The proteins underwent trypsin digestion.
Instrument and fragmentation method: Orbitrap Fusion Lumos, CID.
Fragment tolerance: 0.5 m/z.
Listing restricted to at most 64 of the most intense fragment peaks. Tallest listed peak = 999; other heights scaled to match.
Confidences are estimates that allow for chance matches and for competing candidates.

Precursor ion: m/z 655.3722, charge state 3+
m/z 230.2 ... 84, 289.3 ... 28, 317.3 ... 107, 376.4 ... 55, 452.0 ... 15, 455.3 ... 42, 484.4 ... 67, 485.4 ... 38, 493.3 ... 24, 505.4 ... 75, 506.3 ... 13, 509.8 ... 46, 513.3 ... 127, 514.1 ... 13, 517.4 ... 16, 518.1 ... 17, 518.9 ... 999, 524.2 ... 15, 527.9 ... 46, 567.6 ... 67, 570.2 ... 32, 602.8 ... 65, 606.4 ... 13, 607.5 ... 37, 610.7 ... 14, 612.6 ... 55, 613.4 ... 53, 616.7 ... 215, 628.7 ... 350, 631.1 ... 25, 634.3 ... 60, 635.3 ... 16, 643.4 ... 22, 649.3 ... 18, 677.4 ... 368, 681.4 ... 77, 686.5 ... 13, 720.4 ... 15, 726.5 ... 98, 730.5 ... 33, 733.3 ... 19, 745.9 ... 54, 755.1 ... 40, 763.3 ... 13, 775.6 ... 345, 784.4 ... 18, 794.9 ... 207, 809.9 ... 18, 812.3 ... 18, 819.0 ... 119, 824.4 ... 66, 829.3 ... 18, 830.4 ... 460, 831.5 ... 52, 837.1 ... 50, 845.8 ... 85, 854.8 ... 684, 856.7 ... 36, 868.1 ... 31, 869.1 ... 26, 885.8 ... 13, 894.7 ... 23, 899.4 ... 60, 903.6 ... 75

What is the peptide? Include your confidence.
[TMT6plex]-SPVPK[TMT6plex]S[Phospho]PVEEK[TMT6plex] - 99%

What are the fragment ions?
289.3 a_1
317.3 b_1
376.4 y_1
484.4 b_5++
505.4 y_2
506.3 y_2 iso1
513.3 b_3
514.1 b_3 iso1
518.9 b_6-H3PO4++
616.7 b_7++ or b_8-H3PO4++
634.3 y_3
635.3 y_3 iso1
677.4 y_8-H3PO4++ or y_7++
681.4 b_9-H3PO4++
726.5 y_8++
730.5 b_9++
745.9 b_10-H3PO4++
775.6 y_10-H3PO4++ or y_9++
794.9 b_10++
824.4 y_10++
830.4 y_5
831.5 y_5 iso1

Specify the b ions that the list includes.
b1, b3, b5, b9 and b10.